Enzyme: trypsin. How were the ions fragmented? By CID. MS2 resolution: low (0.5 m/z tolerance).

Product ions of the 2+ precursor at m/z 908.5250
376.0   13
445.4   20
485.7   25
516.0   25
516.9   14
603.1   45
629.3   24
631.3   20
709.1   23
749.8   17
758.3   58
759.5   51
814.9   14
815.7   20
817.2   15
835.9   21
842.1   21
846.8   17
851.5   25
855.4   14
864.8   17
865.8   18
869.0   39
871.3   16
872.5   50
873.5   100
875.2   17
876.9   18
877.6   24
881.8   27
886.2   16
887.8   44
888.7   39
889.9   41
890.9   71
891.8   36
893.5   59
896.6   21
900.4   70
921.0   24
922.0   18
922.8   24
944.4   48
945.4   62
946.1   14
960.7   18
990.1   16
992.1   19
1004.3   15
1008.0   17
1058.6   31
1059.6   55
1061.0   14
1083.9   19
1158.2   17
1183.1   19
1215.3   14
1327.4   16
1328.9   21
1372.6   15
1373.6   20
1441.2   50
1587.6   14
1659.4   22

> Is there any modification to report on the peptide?
Yes, a TMT 6/10/11-plex tag on the N-terminus and a TMT 6/10/11-plex tag on K13.

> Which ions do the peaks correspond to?
y1 = 376.0, b4 = 516.0, y3 = 603.1, b5 = 629.3, b6 = 758.3, b7-NH3 = 855.4, b7 = 872.5, p-NH3(2+) = 900.4, y6 = 944.4, y7 = 1058.6

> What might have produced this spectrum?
{"(+229.16)-SGAALENPMLLNK(+229.16)": "confident, 98%"}

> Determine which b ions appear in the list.
b4, b5, b6 and b7.